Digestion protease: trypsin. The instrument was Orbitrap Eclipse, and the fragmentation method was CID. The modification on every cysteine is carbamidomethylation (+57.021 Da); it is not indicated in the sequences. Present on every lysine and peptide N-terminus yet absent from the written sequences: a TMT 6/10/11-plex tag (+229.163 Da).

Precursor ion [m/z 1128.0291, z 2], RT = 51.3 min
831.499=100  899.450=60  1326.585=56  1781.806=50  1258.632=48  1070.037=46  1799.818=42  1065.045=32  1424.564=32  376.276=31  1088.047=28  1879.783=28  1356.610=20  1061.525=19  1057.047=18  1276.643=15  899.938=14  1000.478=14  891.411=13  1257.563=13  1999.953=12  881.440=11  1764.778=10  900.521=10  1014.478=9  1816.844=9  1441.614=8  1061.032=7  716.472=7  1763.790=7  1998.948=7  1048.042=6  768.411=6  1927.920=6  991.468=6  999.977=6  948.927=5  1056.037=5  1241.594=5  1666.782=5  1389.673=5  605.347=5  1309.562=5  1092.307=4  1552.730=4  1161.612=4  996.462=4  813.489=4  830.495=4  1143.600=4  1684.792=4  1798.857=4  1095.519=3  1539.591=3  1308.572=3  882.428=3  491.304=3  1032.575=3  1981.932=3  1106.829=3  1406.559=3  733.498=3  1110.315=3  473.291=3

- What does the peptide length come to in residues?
  Number of residues: 12.

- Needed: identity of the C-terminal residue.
  The residue is lysine (K).

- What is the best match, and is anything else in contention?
  EKDS(ph)NEDMYNDK (near certain)

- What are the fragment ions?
  376.276 y1
491.304 y2
605.347 y3
768.411 y4
899.450 y5
1014.478 y6
1257.563 y8
1424.564 y9
1539.591 y10
948.927 y11(2+)
716.472 b2
831.499 b3
1241.594 b6
1356.610 b7
1879.783 b11
473.291 y2-18
881.440 y5-18
882.428 y5-17
996.462 y6-18
1326.585 y9-98
1406.559 y9-18
1441.614 y10-98
1798.857 y11-98
899.938 y11-98(2+)
813.489 b3-18
900.521 b4-98
1095.519 b5-17
1143.600 b6-98
1258.632 b7-98
1389.673 b8-98
1552.730 b9-98
1666.782 b10-98
1781.806 b11-98
891.411 b11-98(2+)